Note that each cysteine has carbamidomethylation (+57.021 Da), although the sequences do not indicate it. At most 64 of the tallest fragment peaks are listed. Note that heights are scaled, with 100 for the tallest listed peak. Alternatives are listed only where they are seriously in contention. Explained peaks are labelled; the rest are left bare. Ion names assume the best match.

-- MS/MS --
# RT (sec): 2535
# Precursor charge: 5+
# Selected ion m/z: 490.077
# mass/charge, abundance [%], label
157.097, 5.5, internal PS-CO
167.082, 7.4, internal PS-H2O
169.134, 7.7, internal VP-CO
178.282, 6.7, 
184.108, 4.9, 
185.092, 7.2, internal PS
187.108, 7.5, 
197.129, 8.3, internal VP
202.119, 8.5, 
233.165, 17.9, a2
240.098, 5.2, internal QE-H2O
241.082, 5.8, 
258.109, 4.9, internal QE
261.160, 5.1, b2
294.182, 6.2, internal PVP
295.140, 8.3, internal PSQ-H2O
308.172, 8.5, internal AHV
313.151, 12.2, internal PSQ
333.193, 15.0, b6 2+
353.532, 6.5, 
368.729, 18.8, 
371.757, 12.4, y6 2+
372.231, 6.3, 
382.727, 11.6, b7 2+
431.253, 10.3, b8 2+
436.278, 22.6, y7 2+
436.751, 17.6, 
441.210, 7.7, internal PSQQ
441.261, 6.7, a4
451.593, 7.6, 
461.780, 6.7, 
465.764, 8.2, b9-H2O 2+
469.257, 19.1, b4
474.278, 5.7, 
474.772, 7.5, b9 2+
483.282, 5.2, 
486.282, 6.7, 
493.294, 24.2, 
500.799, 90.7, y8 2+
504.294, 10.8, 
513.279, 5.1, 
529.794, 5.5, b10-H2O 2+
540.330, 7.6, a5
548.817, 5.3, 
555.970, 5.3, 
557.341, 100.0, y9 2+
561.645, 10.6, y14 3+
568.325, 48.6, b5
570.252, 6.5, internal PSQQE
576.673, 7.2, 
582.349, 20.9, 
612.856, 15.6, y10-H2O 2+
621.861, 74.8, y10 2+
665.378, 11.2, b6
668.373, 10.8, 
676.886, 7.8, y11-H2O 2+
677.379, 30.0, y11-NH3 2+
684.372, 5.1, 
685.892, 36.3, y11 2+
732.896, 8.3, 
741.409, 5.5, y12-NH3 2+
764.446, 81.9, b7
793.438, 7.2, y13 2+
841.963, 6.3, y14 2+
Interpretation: FIAHVPVPSQQEIEEALVRRK
Probability correct: 99%
Competing matches: none
Elemental formula: C110H180N32O31; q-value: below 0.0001

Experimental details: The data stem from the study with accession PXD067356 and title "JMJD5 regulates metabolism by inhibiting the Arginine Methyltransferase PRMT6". The study's record names Homo sapiens and Mus musculus. Recorded for this sample: genotype: JMJD5 catalytically dead mutant. Protease used: trypsin. Acquisition: HCD on Orbitrap Fusion Lumos.